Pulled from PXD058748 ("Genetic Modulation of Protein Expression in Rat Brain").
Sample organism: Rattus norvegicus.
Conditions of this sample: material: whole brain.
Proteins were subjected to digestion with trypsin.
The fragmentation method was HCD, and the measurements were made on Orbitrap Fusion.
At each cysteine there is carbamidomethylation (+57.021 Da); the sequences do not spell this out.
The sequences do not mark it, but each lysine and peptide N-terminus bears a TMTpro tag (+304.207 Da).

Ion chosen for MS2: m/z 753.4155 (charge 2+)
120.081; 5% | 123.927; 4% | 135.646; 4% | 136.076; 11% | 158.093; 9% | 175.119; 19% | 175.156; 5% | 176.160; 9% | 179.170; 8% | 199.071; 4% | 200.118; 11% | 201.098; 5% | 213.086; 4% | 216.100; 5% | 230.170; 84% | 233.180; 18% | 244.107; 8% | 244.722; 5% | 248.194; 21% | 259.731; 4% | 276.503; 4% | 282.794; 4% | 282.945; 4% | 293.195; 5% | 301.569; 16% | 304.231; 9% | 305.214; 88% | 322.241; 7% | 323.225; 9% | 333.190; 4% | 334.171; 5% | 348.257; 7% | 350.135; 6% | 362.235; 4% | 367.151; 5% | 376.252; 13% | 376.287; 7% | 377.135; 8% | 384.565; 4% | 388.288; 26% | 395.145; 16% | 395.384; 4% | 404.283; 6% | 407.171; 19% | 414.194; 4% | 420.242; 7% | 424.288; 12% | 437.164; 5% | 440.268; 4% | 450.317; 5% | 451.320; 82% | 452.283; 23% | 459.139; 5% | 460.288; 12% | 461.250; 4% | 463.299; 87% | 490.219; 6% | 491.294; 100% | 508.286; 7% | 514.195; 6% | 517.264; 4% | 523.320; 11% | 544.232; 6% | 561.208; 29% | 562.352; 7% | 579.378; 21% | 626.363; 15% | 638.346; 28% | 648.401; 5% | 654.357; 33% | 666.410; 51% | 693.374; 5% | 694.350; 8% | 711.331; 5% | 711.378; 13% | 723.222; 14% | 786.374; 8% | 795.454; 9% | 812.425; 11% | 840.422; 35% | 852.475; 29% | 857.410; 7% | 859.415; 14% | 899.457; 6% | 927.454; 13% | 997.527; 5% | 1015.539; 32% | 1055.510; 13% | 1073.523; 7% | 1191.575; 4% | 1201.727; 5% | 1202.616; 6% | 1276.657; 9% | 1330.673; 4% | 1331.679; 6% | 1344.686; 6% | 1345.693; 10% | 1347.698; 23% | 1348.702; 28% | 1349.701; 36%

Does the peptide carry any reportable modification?
No modification to report.

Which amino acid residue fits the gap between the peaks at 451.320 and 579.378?
That is a gap of 128.058, so it matches glutamine (Q) (residue mass 128.059).

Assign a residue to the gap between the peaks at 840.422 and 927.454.
For a gap of 87.032, the match is serine (S), with residue mass 87.032.

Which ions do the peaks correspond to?
y1+: 451.320
y2+: 579.378
y3+: 666.410
y4+: 795.454
y5+: 852.475
y6+: 1015.539
b1+: 491.294
b2+: 654.357
b3+: 711.378
b4+: 840.422
b5+: 927.454
b6+: 1055.510
y2-NH3+: 562.352
y3-H2O+: 648.401
y6-H2O+: 997.527
b3-H2O+: 693.374
a1+: 463.299
a2+: 626.363
a4+: 812.425
a5+: 899.457
int YGE: 350.135
int YGES: 437.164
imm(Y): 136.076
tag ion: 305.214

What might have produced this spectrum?
#1 WYGESQK (prob. 99%)

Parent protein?
Outer mitochondrial transmembrane helix translocase (Atad1, Q505J9), residues 166 to 172.

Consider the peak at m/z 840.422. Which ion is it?
Ion b4+ is the peak at m/z 840.422: the first 4 residues (WYGE), charge 1+.

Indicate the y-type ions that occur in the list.
y1, y2, y3, y4, y5 and y6.